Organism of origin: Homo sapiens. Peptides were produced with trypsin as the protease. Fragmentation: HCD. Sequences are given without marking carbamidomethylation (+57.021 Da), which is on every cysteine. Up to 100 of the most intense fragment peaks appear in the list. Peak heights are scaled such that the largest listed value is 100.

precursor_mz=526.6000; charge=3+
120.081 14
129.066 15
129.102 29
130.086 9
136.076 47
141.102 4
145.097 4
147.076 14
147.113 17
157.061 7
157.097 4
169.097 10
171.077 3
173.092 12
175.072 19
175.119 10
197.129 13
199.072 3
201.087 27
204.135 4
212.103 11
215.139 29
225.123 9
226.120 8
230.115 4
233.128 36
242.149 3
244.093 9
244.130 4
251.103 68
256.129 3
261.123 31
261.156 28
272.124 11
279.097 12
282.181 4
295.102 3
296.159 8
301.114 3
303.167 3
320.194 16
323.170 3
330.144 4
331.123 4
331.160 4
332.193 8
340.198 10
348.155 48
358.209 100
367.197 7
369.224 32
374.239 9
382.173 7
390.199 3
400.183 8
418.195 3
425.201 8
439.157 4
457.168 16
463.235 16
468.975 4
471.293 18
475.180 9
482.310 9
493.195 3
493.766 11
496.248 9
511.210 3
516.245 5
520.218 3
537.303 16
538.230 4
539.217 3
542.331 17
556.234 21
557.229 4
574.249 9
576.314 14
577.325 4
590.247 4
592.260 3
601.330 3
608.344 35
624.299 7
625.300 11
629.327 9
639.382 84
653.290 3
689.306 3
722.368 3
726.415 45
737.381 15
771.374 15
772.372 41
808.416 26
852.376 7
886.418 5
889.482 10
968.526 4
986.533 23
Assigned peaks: y1 +K = 147.113, y2 +N = 261.156, y3 +P = 358.209, y4 +I = 471.293, y5 +A = 542.331, y6 +P = 639.382, y6^2 = 320.194, y7 +S = 726.415, y8 +Y = 889.482, y9 +P = 986.533, y9^2 = 493.766, b2 +SS = 175.072, b6 = 493.195, b7 +V = 592.260, b8 +P = 689.306, b9 +Y = 852.376, y1-H2O = 129.102, y1-NH3 = 130.086, y2-NH3 = 244.130, y3-H2O = 340.198, y9-H2O = 968.526, b2-H2O = 157.061, b3-H2O = 244.093, b4-H2O = 331.123, b6-H2O = 475.180, b7-H2O = 574.249, a2 = 147.076, int SPA = 256.129, int PAI = 282.181, int PYS-H2O = 330.144, int SSGV = 331.160, int PYS = 348.155, int PYSPA = 516.245, int PYSPAI = 629.327, immonium Y = 136.076
Interpretation: SSSSSGVPYSPAIPNK
Confidence in the match: very high, 99%
PTMs: none; Elemental formula: C68H108N18O25; Protein: Exocyst complex component 7 (EXOC7, Q9UPT5); Taxon: Homo sapiens; Order not fixed by the main ion series: S3-G6